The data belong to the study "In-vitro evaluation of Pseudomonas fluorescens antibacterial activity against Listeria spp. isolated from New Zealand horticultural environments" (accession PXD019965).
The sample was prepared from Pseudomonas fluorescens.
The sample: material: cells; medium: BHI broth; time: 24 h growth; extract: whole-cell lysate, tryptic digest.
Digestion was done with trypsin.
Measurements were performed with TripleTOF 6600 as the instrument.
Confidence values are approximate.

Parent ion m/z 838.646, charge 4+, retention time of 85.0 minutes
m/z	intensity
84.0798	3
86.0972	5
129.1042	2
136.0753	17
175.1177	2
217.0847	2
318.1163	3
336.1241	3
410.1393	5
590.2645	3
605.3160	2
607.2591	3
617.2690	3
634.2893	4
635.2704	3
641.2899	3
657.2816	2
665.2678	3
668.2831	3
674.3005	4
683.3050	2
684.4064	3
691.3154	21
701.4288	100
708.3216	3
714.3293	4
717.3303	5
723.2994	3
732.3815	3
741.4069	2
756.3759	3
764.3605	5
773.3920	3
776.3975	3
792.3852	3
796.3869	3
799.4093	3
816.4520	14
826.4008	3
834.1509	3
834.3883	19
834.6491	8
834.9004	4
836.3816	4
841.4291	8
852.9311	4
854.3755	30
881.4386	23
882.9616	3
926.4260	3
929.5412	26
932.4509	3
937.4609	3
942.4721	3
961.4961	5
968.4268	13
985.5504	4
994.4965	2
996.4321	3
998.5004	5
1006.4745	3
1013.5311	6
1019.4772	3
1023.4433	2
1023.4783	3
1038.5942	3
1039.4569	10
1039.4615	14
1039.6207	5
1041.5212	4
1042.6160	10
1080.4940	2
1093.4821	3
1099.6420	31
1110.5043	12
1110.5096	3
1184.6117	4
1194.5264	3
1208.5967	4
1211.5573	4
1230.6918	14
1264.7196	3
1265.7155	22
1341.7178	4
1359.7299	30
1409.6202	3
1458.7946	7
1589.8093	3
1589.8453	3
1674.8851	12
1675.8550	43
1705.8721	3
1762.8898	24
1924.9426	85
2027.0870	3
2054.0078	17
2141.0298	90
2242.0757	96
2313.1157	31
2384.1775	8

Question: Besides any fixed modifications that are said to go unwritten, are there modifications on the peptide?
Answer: No modification to report.

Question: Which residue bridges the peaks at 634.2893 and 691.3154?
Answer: Peak-to-peak difference 57.0261; matches glycine (G), residue mass 57.0215.

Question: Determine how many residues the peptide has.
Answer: 31 residues.

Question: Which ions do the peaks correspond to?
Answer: 175.1177 (y1+ +R) | 701.4288 (y6+) | 816.4520 (y7+ +D) | 929.5412 (y8+ +L) | 1042.6160 (y9+ +I) | 1099.6420 (y10+ +G) | 1230.6918 (y11+ +M) | 1359.7299 (y12+ +E) | 1458.7946 (y13+ +V) | 1589.8453 (y14+ +M) | 852.9311 (y15++ +D) | 881.4386 (y16++ +G) | 1924.9426 (y17+ +Y) | 2054.0078 (y18+ +E) | 2141.0298 (y19+ +S) | 2242.0757 (y20+ +T) | 2313.1157 (y21+ +A) | 2384.1775 (y22+ +A) | 634.2893 (b6+) | 691.3154 (b7+ +G) | 854.3755 (b8+ +Y) | 968.4268 (b9+ +N) | 1039.4569 (b10+ +A) | 1110.5043 (b11+ +A) | 1211.5573 (b12+ +T) | 684.4064 (y6-NH3+) | 1341.7178 (y12-H2O+) | 617.2690 (b6-NH3+) | 674.3005 (b7-NH3+) | 836.3816 (b8-H2O+) | 1093.4821 (b11-NH3+) | 1194.5264 (b12-NH3+) | 641.2899 (b13-NH3++) | 1409.6202 (b14-H2O+) | 834.1509 (precursor-H2O++++) | 834.3883 (precursor-NH3++++) | 84.0798 (imm(K-NH3)) | 86.0972 (imm(L/I)) | 136.0753 (imm(Y))

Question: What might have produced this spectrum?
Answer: NGKGNYGYNAATSEYGDMVEMGILDPTKVTR, 99%